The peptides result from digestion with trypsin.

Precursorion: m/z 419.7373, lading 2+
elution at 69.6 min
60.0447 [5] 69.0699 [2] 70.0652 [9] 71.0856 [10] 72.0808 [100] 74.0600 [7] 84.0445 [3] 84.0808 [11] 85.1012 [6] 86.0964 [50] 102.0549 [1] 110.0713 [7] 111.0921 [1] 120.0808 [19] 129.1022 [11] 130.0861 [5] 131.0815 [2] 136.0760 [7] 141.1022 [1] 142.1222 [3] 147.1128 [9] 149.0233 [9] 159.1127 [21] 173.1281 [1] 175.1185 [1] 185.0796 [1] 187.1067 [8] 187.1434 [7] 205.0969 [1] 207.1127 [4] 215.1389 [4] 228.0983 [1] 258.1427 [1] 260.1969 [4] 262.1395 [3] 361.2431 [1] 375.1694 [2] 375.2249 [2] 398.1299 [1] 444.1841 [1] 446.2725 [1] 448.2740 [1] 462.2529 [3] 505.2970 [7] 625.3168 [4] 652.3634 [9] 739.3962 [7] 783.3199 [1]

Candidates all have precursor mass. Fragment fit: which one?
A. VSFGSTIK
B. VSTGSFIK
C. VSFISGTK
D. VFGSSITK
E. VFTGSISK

Answer: A

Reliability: near certain, 99%
Annotated peaks:
147.11: y1
260.20: y2
361.24: y3
448.27: y4
505.30: y5
652.36: y6
739.40: y7
187.11: b2
129.10: y1-H2O
130.09: y1-NH3
159.11: a2
187.14: internal-TI-CO
205.10: internal-FG
215.14: internal-TI
60.04: S immonium
72.08: V immonium
74.06: T immonium
84.08: K-NH3 immonium
86.10: L/I immonium
120.08: F immonium